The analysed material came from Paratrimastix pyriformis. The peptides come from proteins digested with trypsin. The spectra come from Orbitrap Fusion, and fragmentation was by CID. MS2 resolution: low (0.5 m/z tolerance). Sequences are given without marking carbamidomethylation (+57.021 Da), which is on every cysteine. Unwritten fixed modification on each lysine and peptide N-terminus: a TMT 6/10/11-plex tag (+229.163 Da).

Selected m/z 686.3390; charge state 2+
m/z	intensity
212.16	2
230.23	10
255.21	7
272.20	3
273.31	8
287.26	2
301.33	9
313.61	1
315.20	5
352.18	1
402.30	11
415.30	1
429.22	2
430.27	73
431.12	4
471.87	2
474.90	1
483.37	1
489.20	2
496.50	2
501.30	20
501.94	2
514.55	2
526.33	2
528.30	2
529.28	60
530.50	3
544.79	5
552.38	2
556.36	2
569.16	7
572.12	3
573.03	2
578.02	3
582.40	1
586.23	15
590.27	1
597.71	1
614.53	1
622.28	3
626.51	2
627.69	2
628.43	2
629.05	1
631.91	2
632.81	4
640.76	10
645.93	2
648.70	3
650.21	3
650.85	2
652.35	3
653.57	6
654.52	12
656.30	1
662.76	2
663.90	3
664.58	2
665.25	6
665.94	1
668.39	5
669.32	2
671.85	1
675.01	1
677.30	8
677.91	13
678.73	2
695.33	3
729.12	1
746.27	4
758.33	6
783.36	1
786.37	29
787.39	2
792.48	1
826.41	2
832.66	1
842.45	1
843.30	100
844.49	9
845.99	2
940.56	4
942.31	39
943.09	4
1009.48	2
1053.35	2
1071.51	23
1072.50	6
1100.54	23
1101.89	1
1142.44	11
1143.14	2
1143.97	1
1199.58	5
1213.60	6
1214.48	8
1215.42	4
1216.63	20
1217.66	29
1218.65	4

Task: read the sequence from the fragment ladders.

Precursor neutral mass is 1370.663 Da (m/z 686.3390, charge state 2+).

y ladder, starting at 19.018 for water plus a proton, read from the C-terminus:
y2 272.20: +253.18 = tentatively P + R, order unknown
y4 489.20: +217.00 = tentatively C(+57.02) + G, order unknown
y5 586.23: +97.03 = P
y6 746.27: +160.04 = C(+57.02)
y7 843.30: +97.03 = P
y8 942.31: +99.01 = V
y9 1071.51: +129.20 = E
What remains between the final y ion and the whole peptide (MH+)? 300.16 = A with the terminal +229.16

We read the b series from the N-terminus, starting from a proton (1.007):
b1 301.33: +300.32 = A with the terminal +229.16
b2 430.27: +128.94 = E
b3 529.28: +99.01 = V
b4 626.51: +97.23 = P
b5 786.37: +159.86 = C(+57.02)
b7 940.56: +154.19 = tentatively G + P, order unknown
b8 1100.54: +159.98 = C(+57.02)
Step from the final b ion to the whole peptide (MH+ - H2O): 253.12 = tentatively P + R, order unknown

b 940.56 plus y 489.20 differs from the neutral mass plus two protons by 57.08 = G

That gives AEVPCPGC<gap 253.18>; these steps do not settle the rest.

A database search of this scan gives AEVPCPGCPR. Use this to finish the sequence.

PR weighs 253.154, for the gap of 253.18.
Calculated mass 1370.664 Da; observed 1370.663 Da.

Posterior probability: 0.99
Annotated peaks:
255.21	y2-NH3+
272.20	y2+
273.31	a1+
301.33	b1+
402.30	a2+
430.27	b2+
431.12	b2+ iso1
489.20	y4+
501.30	a3+
529.28	b3+
569.16	y5-NH3+
586.23	y5+
626.51	b4+
746.27	y6+
758.33	a5+
786.37	b5+
787.39	b5+ iso1
843.30	y7+
844.49	y7+ iso1
940.56	b7+
942.31	y8+
1071.51	y9+
1100.54	b8+